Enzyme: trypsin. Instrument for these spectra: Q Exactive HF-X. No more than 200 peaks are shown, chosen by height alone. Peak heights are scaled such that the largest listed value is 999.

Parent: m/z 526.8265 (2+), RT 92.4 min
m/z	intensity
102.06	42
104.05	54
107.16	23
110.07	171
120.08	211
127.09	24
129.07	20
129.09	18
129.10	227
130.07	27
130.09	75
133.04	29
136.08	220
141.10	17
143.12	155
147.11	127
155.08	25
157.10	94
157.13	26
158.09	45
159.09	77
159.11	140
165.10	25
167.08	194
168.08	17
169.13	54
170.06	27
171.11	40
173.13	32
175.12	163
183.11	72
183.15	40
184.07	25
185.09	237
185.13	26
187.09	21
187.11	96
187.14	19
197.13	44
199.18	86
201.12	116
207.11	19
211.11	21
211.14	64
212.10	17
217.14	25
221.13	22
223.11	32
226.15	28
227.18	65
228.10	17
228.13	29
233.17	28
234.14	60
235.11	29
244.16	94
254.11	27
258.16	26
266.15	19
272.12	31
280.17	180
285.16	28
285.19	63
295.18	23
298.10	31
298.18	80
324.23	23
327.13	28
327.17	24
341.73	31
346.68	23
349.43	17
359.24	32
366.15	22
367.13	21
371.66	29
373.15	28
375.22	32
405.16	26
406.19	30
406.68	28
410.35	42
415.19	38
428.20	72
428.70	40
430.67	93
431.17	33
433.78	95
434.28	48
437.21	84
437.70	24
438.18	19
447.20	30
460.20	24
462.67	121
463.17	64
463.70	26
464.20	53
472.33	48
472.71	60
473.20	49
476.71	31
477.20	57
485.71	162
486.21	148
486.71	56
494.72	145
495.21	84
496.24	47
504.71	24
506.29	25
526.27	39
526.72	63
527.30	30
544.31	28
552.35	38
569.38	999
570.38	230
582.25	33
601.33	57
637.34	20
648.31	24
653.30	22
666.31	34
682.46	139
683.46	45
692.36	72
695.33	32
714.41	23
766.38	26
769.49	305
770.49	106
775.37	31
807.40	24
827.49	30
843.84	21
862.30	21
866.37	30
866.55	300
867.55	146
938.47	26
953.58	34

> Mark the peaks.
175.12: y1 +R; 359.24: y3 +LA; 472.33: y4 +I; 569.38: y5 +P; 285.19: y5²⁺; 682.46: y6 +L; 341.73: y6²⁺; 769.49: y7 +S; 866.55: y8 +P; 433.78: y8²⁺; 953.58: y9 +S; 187.11: b2 +VS; 158.09: y1-NH3; 552.35: y5-NH3; 159.11: a2; 254.11: int(SPS-H2O); 272.12: int(SPS); 280.17: int(PSL-H2O); 298.18: int(PSL); 324.23: int(LPI); 434.28: y8²⁺ isotope; 570.38: y5 isotope; 683.46: y6 isotope; 770.49: y7 isotope; 867.55: y8 isotope

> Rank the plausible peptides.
{"VSPSLPILAR": 0.99}

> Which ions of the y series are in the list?
y1, y3, y4, y5, y6, y7, y8 and y9.

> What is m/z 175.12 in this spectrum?
For m/z 175.12, the assignment is y1: the last residue (R), charge 1+.

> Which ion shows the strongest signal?
It is y5 at m/z 569.38: the last 5 residues (PILAR), charge 1+.